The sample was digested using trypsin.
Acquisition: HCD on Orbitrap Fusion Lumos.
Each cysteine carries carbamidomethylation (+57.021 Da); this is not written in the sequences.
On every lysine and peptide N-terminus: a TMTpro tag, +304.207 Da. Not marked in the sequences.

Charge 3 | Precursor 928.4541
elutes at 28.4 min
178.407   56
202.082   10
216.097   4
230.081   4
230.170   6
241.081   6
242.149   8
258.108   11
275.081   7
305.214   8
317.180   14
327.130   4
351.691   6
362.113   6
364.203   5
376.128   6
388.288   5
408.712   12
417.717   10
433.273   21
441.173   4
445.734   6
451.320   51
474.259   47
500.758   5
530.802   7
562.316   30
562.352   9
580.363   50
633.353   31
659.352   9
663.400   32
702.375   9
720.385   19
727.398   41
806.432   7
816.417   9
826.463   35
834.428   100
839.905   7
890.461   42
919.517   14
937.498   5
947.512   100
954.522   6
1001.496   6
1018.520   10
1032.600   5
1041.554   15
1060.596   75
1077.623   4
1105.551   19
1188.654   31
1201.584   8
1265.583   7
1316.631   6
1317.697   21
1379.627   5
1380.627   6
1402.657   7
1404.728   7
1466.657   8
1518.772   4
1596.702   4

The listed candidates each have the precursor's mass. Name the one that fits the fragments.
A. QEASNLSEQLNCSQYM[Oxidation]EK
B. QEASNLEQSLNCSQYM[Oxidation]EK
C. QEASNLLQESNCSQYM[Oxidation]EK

Select C (QEASNLLQESNCSQYM[Oxidation]EK). Matched b and y ions stand at 18 for A, 18 for B and 22 for C.

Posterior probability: 99%
Annotated peaks: 451.320 = y1+; 580.363 = y2+; 727.398 = y3+; 364.203 = y3++; 890.461 = y4+; 445.734 = y4++; 1018.520 = y5+; 1105.551 = y6+; 1265.583 = y7+; 1379.627 = y8+; 1466.657 = y9+; 433.273 = b1+; 562.316 = b2+; 633.353 = b3+; 720.385 = b4+; 834.428 = b5+; 947.512 = b6+; 1060.596 = b7+; 1188.654 = b8+; 1317.697 = b9+; 1404.728 = b10+; 1518.772 = b11+; 562.352 = y2-H2O+; 663.400 = y3-CH4SO+; 826.463 = y4-CH4SO+; 954.522 = y5-CH4SO+; 1001.496 = y5-NH3+; 500.758 = y5-H2O++; 1041.554 = y6-CH4SO+; 1201.584 = y7-CH4SO+; 1402.657 = y9-CH4SO+; 702.375 = b4-H2O+; 816.417 = b5-H2O+; 806.432 = a5+; 919.517 = a6+; 1032.600 = a7+; 202.082 = internal-SN; 216.097 = internal-SQ; 242.149 = internal-LQ; 258.108 = internal-QE; 275.081 = internal-NC; 362.113 = internal-SNC; 376.128 = internal-CSQ; 305.214 = cleaved tag; 1380.627 = y8+ isotope